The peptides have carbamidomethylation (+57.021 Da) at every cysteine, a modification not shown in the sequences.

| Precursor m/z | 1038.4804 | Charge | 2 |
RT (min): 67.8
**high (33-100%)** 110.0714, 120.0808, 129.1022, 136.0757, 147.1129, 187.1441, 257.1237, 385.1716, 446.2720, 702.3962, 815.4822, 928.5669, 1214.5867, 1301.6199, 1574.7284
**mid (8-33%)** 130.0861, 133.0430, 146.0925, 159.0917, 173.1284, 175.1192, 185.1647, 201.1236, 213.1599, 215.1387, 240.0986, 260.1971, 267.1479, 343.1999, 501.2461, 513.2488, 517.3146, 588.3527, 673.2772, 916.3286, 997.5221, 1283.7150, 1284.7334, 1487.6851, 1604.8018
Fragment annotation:
175.12 y1 +R
501.25 y3 +YY
1214.59 y10
1301.62 y11 +S
1487.69 y12 +W
1574.73 y13 +S
385.17 b4-H2O
120.08 immonium F
136.08 immonium Y
159.09 immonium W
Proposed peptide: DSVTVSWSPPVASFDYYR, strong, 90%
Elemental formula: C96H134N22O30; Calculated monoisotopic mass: 2074.9636 Da; Mass error: -8.4 ppm; Explained intensity: 35%; Measured neutral mass: 2074.946 Da; Order not fixed by the main ion series: D1-V5, P9-D15
Another precursor seems to contribute: TIQQCCENILLNAAWLK (2+), giving y1 147.11, b2 215.14, y2 260.20, b3 343.20, y4 517.31, y5 588.35, y6 702.40, y7 815.48, y8 928.57, y11 1284.73, y13 1604.80

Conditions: Source organism: Oryctolagus cuniculus. Experimental condition: material: brain-derived extracellular vesicles. Digestion: trypsin. Spectrometer: Orbitrap Exploris 240.